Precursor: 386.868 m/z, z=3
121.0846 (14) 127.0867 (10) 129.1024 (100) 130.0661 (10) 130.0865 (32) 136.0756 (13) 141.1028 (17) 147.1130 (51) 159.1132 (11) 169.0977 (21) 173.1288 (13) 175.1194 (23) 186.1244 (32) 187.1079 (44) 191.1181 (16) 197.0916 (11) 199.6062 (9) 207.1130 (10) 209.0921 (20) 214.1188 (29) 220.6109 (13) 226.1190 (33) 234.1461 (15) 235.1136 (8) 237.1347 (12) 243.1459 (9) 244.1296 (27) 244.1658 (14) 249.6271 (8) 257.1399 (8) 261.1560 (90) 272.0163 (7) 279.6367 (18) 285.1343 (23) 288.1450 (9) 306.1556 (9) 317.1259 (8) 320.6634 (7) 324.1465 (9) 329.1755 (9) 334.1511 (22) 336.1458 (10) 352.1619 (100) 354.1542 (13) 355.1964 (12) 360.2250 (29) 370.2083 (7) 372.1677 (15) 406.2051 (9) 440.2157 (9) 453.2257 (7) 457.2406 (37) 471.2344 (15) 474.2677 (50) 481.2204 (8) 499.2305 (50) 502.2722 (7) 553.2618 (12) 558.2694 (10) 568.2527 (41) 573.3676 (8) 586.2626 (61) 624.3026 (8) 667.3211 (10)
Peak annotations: y1 (147.11) | y2 (261.16) | y3 (360.23) | y4 (474.27) | b3 (352.16) | b4 (499.23) | b5 (586.26) | y1-H2O (129.10) | y1-NH3 (130.09) | y2-H2O (243.15) | y2-NH3 (244.13) | y4-NH3 (457.24) | b2-H2O (197.09) | b3-H2O (334.15) | b4-H2O (481.22) | b5-H2O (568.25) | b6-H2O (667.32) | a2 (187.11) | a4 (471.23) | a5 (558.27) | internal-VN-CO (186.12) | internal-VN (214.12) | internal-VH (237.13) | internal-HF-CO (257.14) | internal-HF (285.13) | internal-HFS-H2O (354.15) | internal-HFS (372.17)
Ranked matches: {"DVHFSVNVNK": "99%"}
Modifications: none; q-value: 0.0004; Protein: Ribosome maturation protein SBDS (101735480, A0A8R1WMR5); Protein positions: 140-149; Precursor neutral mass: 1157.582 Da; Stretches of unproven order: D1-H3

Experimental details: The sample under study is from Bombyx mori. Experimental condition: material: whole animal; time: egg, freshly laid (white); stage: egg. Proteolysis was carried out with trypsin. How were the spectra acquired? On Orbitrap Exploris 480, using HCD.